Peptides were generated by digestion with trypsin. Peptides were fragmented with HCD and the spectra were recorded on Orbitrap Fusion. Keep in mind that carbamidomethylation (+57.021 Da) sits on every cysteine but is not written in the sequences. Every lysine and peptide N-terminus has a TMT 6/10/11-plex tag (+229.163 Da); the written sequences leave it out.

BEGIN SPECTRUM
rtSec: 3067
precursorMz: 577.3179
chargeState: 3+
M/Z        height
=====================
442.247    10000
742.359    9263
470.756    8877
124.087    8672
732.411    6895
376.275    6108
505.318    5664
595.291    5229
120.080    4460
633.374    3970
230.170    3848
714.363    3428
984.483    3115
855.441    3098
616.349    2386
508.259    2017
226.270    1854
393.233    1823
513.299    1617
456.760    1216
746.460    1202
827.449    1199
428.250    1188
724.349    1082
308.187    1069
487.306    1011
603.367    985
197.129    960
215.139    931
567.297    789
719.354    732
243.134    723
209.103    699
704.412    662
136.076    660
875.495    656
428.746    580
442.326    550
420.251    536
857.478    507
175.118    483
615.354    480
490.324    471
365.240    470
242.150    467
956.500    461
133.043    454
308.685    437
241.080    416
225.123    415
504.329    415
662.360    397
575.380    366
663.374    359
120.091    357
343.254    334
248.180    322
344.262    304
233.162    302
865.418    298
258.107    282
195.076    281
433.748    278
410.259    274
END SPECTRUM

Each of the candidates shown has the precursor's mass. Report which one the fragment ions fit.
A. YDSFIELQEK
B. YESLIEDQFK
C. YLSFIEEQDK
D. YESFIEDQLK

YDSFIELQEK, labeled A. Count the b and y ions that match: 11 for A, 2 for B, 2 for C and 2 for D.

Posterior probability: 99%
Matched peaks:
742.36	b(4)
376.28	y(1)
505.32	y(2)
595.29	b(3)
120.08	F immonium
633.37	y(3)
230.17	intact tag
714.36	a(4)
984.48	b(6)
855.44	b(5)
616.35	y(3)-NH3
508.26	b(2)
393.23	b(1)
746.46	y(4)
827.45	a(5)
724.35	b(4)-H2O
308.19	y(3)-H2O 2+
487.31	y(2)-H2O
215.14	int. IE-CO
567.30	a(3)
243.13	int. IE
136.08	Y immonium
875.50	y(5)
365.24	a(1)
242.15	int. LQ
225.12	int. IE-H2O
258.11	int. QE